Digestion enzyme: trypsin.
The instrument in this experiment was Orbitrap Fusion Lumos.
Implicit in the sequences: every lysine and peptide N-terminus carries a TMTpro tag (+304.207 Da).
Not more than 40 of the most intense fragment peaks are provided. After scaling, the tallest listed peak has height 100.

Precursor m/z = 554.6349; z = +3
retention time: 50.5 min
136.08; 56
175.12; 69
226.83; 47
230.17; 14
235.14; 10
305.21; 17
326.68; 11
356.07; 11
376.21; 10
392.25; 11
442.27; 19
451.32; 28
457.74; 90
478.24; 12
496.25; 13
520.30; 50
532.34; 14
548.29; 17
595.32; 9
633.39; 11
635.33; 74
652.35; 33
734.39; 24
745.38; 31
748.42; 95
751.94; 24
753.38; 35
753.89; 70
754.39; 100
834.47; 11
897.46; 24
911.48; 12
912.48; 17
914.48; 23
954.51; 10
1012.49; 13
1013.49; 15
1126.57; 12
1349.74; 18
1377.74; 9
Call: SQLDYVSAYRR
ID confidence: 0.99
PTMs: only the fixed ones | Monoisotopic mass: 1660.8858 Da | Precursor error: -1.7 ppm | Share of listed intensity explained: 57% | Cleavages seen: 7 of 10 | Order not shown by the fragments: S7-R10
Labelled peaks:
ion	m/z
y1	175.12
y5	652.35
y5++	326.68
y6++	376.21
y7	914.48
y7++	457.74
b1	392.25
b2	520.30
b3	633.39
b4	748.42
b5	911.48
y4-NH3	548.29
y5-NH3	635.33
y6-NH3	734.39
y7-NH3	897.46
y8-NH3	1012.49
int(SAYR)	478.24
imm Y	136.08
tag ion	305.21
y8-NH3 iso1	1013.49